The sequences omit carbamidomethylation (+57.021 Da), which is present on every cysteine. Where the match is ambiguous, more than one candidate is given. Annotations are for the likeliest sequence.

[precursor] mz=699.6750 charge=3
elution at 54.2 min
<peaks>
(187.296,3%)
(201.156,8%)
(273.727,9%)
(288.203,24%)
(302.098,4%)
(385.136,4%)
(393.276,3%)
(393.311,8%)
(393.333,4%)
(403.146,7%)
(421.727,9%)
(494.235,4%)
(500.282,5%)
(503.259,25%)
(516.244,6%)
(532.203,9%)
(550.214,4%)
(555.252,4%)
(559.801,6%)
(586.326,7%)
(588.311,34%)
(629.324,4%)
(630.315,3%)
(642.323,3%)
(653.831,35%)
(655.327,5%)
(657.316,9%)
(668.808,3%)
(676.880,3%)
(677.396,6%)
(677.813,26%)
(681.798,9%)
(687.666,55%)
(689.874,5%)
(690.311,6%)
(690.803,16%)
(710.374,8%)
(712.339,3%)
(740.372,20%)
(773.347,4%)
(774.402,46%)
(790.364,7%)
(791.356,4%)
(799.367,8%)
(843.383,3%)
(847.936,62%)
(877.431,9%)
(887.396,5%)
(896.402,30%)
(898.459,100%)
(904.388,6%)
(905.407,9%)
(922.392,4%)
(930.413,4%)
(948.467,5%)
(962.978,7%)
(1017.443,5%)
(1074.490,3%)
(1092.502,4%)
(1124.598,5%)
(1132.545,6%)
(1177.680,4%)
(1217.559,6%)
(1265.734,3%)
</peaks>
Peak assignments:
288.20: y2
302.10: b3
385.14: b4-H2O
403.15: b4
421.73: y7(2+)
500.28: y4
503.26: y8(2+)
532.20: b5-H2O
550.21: b5
559.80: y9(2+)
588.31: y10(2+)
629.32: y5
642.32: y16(3+)
653.83: y11(2+)
710.37: y12(2+)
773.35: b7-H2O
774.40: y13(2+)
790.36: b14-H2O(2+)
791.36: b7
799.37: b14(2+)
847.94: y14(2+)
896.40: b16-H2O(2+)
898.46: y15(2+)
904.39: b8-H2O
905.41: b16(2+)
922.39: b8
962.98: y16(2+)
1074.49: b10-H2O
1092.50: b10
Rank 1: DGETFQLMGLYGREPDLR (0.99)
Modifications: none
Formula: C91H141N25O30S
Theoretical neutral mass: 2095.9997 Da
Error: +1.7 ppm
Share of listed intensity explained: 63%
Bond coverage: 13 of 17
Species: Mus musculus
Residues whose order the peaks leave open: D1-G2, G12-R13, P15-D16, L17-R18

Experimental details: Taxonomy: Mus musculus. Experimental condition: genotype: humanized sickle cell disease (Townes); material: urinary exosomes. The digestion used trypsin. Setup: LTQ Orbitrap, CID.